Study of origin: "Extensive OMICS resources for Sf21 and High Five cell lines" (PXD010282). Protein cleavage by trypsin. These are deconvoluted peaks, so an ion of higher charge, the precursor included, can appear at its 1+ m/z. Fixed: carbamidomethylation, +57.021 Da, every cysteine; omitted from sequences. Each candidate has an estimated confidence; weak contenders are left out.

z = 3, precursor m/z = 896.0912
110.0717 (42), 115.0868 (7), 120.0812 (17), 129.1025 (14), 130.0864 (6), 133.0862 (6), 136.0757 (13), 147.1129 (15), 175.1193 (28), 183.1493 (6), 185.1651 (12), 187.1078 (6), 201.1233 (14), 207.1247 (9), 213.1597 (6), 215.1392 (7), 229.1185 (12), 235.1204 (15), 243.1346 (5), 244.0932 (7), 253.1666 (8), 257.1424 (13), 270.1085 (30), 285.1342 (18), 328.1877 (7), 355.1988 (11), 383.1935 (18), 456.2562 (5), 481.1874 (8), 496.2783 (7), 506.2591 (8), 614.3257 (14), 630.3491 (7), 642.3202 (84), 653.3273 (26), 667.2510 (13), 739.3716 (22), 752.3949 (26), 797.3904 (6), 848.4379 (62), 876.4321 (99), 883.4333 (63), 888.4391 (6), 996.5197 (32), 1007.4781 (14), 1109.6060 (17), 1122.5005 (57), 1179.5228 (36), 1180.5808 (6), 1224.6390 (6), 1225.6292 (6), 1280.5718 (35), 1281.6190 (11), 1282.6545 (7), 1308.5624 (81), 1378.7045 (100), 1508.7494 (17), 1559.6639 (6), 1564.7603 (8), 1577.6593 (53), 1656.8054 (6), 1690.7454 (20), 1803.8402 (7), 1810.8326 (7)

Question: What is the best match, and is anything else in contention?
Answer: LRGEGEPHMDGEPGDLIMVFTTER
Confidence in the match: very high

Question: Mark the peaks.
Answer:
- y12, 1378.7045
- b8, 876.4321
- b6, 642.3202
- b12, 1308.5624
- y7, 883.4333
- a8, 848.4379
- b10, 1122.5005
- b15, 1577.6593
- Imm-H, 110.0717
- b11, 1179.5228
- a12, 1280.5718
- y8, 996.5197
- int PGD, 270.1085
- y1, 175.1193
- y6, 752.3949
- y5, 653.3273
- b7, 739.3716
- b16, 1690.7454
- int PGDL, 383.1935
- Imm-F, 120.0812
- y9, 1109.6060
- int PH, 235.1204
- b9, 1007.4781
- a6, 614.3257
- int DL-CO, 201.1233
- int PHMDGE, 667.2510
- b5(2+), 257.1424
- int DL, 229.1185
- int PH-CO, 207.1247
- b2-NH3, 253.1666
- int PHMD, 481.1874
- y4, 506.2591
- y14, 1564.7603
- int GEG, 244.0932
- int PGDLI, 496.2783
- b17, 1803.8402
- y16, 1810.8326
- y10, 1224.6390
- b15-H2O, 1559.6639
- b4, 456.2562

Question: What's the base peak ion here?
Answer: The peak at m/z 1378.7045 is the ion y12, which here means the last 12 residues (PGDLIMVFTTER), charge 1+.